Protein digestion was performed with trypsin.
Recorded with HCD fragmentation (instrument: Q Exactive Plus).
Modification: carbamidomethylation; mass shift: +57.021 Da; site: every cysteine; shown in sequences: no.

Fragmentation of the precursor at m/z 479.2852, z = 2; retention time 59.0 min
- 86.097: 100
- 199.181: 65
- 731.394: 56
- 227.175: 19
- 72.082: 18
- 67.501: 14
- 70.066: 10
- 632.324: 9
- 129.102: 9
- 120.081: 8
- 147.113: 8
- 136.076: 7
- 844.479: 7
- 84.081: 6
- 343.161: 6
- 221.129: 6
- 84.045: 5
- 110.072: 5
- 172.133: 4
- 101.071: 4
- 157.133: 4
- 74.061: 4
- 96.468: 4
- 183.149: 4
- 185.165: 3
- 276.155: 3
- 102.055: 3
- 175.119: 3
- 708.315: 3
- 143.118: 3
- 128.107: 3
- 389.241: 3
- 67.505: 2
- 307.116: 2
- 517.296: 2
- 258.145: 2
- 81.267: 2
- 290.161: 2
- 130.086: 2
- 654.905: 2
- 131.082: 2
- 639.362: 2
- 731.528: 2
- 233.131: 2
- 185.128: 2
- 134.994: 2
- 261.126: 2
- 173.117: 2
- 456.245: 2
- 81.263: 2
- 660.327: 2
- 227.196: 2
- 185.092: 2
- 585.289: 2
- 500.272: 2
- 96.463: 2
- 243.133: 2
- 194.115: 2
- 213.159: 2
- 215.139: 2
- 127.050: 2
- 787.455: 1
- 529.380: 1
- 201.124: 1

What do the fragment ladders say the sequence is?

The precursor is at m/z 479.2852, its charge is 2+, and its neutral mass is 956.556 Da.

We read the y series from the C-terminus, starting from water plus a proton (19.018):
y1 147.113: +128.095 = K
y2 276.155: +129.042 = E
y3 389.241: +113.086 = L/I
y4 517.296: +128.055 = Q
y5 632.324: +115.028 = D
y6 731.394: +99.070 = V
y7 844.479: +113.085 = L/I
From the last y ion up to MH+: 113.08 = L/I

Peptide match LIVDQIEK; calc. mass 956.554 Da. Caveat: nothing in these steps tells L from I.

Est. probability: 99%
Peaks accounted for: 86.10 is imm. L/I, 199.18 is a2, 731.39 is y6, 227.18 is b2, 72.08 is imm. V, 632.32 is y5, 129.10 is y1-18, 147.11 is y1, 844.48 is y7, 84.08 is imm. K-17, 343.16 is int(VDQ), 84.05 is imm. E-18, 101.07 is imm. Q, 185.17 is int(IV-28), 276.16 is y2, 102.06 is imm. E, 389.24 is y3, 517.30 is y4, 258.15 is y2-18, 130.09 is y1-17, 456.25 is int(IVDQ), 500.27 is y4-17, 243.13 is int(IE), 213.16 is int(IV), 215.14 is int(IE-28)